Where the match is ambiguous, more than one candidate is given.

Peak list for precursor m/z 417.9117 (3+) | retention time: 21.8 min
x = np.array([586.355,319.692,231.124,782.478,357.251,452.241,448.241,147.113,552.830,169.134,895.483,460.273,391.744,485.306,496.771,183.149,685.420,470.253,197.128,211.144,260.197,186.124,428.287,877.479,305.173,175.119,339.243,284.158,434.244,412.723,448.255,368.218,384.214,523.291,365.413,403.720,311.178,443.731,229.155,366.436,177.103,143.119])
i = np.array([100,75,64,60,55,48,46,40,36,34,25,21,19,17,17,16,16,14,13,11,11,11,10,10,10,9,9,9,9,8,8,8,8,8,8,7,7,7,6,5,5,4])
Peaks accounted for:
- y1+, 147.113
- y2+, 260.197
- y3+, 357.251
- y4+, 428.287
- y5+, 485.306
- y6+, 586.355
- y7+, 685.420
- y8+, 782.478
- y8++, 391.744
- y9++, 460.273
- y11++, 552.830
- b4+, 470.253
- b5++, 284.158
- b7++, 384.214
- b8++, 412.723
- b9+, 895.483
- b9++, 448.241
- b10++, 496.771
- b4-H2O+, 452.241
- b8-H2O++, 403.720
- b9-H2O+, 877.479
- a2+, 177.103
- internal PV-CO, 169.134
- internal PL-CO, 183.149
- internal GK, 186.124
- internal PV, 197.128
- internal PL, 211.144
- internal PVTGAP, 523.291
Peptide matches:
  FGKHPVTGAPLK	0.99
Modified residues: none
Error: -0.2 ppm
Share of listed intensity explained: 75%

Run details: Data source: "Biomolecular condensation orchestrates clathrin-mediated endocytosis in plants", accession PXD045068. Sample origin: Arabidopsis thaliana. The sample: strain: PSB-D; material: cell suspension culture. Cleavage enzyme: trypsin. Data acquired on Q Exactive.